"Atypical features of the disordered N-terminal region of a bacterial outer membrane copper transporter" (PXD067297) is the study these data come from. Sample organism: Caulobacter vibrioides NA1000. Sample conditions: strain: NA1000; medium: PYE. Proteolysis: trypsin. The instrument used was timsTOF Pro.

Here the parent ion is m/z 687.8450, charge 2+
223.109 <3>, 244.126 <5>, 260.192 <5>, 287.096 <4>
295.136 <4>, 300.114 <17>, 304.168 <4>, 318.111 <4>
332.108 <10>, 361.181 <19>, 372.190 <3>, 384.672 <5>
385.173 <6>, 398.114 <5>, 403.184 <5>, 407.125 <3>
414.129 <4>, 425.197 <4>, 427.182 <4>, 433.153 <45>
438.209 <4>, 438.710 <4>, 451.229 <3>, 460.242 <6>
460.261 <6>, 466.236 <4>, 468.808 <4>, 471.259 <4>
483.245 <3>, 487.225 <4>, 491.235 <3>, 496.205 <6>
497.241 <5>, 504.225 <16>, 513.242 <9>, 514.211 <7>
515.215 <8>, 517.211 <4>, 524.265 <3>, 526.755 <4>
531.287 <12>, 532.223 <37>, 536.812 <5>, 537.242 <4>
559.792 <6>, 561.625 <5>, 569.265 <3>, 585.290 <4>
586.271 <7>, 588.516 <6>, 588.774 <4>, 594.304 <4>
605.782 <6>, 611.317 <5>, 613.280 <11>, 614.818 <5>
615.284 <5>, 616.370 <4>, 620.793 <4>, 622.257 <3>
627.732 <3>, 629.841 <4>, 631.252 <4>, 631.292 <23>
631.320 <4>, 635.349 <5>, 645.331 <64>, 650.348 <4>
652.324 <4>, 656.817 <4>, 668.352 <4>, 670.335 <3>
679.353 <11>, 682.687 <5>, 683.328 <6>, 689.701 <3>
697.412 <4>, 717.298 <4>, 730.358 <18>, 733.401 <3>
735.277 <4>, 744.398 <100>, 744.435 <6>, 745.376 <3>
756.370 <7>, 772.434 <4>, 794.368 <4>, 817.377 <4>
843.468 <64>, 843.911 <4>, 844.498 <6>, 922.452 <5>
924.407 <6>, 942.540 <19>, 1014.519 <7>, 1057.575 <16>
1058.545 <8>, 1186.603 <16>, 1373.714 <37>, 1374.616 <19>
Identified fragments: 300.114 (b3-H2O), 332.108 (internal SED), 361.181 (y3), 433.153 (b4), 514.211 (b5-H2O), 531.287 (y5), 532.223 (b5), 585.290 (y11-NH3^2), 613.280 (b6-H2O), 631.292 (b6), 645.331 (y6), 730.358 (b7), 744.398 (y7), 843.468 (y8), 942.540 (y9), 1014.519 (b10), 1057.575 (y10), 1186.603 (y11)
Hits:
1) TSEDVVVNAVGRE	0.99
PTMs: none
Molecular formula: C56H95N17O23
Error: -2.3 ppm
Matched intensity: 52%
Bonds covered: 8 of 12
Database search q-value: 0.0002
Source protein: UDP-galactopyranose mutase (CCNA_00465, A0A0H3C4Q9)
Position in protein: 137-149
Species: Caulobacter vibrioides
Termini: one end was not made by the enzyme